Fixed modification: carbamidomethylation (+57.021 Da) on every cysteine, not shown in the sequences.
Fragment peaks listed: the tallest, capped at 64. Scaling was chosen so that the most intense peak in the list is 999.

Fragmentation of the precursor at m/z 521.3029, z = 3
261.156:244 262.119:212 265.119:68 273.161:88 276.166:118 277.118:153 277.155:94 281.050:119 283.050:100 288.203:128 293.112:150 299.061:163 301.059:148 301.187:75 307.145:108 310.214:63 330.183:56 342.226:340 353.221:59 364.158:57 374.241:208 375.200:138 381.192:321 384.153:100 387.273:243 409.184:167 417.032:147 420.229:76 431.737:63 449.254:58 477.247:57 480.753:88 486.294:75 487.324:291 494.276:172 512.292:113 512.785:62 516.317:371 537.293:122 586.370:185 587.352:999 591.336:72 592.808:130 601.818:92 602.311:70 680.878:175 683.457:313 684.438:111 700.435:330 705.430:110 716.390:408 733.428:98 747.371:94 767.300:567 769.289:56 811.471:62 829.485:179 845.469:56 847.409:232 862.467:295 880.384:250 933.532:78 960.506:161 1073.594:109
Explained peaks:
| m/z | ion |
|---|---|
| 288.203 | y2 |
| 387.273 | y3 |
| 516.317 | y4 |
| 587.352 | y5 |
| 700.435 | y6 |
| 829.485 | y7 |
| 733.428 | b7 |
| 862.467 | b8 |
| 431.737 | b8(2+) |
| 811.471 | y7-H2O |
| 601.818 | y11-NH3(2+) |
| 716.390 | b7-NH3 |
| 705.430 | a7 |
Putative IDs: {"IKTGSVFEIAEVLR": "fairly high, 90%"}
Elemental formula: C71H120N18O21
Precursor error: -0.4 ppm
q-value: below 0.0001
Protein's organism: Myxococcus xanthus
Order taken from the database: I1-F7, L13-R14

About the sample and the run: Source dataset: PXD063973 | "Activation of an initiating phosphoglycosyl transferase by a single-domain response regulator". Organism(s): Myxococcus xanthus DK 1622. Sample details: strain: DK1622 background; material: cells. Protein cleavage by trypsin. Instrument: Orbitrap Exploris 480, HCD.